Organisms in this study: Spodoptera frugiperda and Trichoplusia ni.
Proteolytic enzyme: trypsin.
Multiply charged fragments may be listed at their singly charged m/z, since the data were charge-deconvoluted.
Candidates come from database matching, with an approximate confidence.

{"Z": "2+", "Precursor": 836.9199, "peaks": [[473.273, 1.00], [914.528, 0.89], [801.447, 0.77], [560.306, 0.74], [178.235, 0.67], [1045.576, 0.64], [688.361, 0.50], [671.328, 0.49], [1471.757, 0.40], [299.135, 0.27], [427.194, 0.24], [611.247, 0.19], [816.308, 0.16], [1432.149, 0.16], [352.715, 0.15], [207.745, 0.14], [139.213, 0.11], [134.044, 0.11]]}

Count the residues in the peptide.
Peptide length = 15 residues.

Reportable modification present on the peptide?
None.

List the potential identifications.
NSPSNQMLIQSPQTK (0.99)

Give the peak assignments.
| m/z | ion |
|---|---|
| 299.135 | b3 |
| 427.194 | PSNQ internal |
| 473.273 | y4 |
| 560.306 | y5 |
| 611.247 | b6-NH3 |
| 671.328 | y6-NH3 |
| 688.361 | y6 |
| 801.447 | y7 |
| 914.528 | y8 |
| 1045.576 | y9 |
| 1471.757 | y13 |

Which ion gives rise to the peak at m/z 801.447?
The peak at m/z 801.447 is the ion y7, which here means the last 7 residues (IQSPQTK), charge 1+.